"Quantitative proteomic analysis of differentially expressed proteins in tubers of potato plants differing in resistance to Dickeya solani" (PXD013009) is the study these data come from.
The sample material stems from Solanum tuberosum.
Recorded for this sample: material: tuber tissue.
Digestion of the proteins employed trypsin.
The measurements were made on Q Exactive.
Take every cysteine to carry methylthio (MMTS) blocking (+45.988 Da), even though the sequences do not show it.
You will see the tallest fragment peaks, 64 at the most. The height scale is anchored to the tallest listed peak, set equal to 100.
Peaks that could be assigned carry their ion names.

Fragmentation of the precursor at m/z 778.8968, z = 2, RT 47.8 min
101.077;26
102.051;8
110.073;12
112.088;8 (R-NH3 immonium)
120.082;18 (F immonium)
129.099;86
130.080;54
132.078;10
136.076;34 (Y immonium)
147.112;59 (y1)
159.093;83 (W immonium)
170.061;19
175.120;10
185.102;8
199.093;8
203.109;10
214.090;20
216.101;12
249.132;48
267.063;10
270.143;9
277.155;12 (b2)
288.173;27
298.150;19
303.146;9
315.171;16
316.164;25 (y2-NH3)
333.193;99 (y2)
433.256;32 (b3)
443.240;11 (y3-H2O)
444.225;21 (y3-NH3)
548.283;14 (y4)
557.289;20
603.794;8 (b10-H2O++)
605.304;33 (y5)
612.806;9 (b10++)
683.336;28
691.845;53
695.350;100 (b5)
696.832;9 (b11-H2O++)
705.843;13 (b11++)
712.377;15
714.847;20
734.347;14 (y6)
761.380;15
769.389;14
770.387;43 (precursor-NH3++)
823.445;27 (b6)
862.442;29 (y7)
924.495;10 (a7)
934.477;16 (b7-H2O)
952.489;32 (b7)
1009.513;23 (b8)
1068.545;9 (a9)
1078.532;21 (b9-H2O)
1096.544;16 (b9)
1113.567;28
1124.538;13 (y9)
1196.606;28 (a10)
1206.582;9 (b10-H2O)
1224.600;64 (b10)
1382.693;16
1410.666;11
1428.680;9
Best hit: LYRFDKEGSQWK
P(correct): 0.99
Modified residues: none
Formula: C72H105N19O20
Theoretical neutral mass: 1555.7783 Da
Mass error: +0.5 ppm
Share of listed intensity explained: 59%
Neutral mass: 1555.779 Da
Order taken from the database: L1-Y2, F4-D5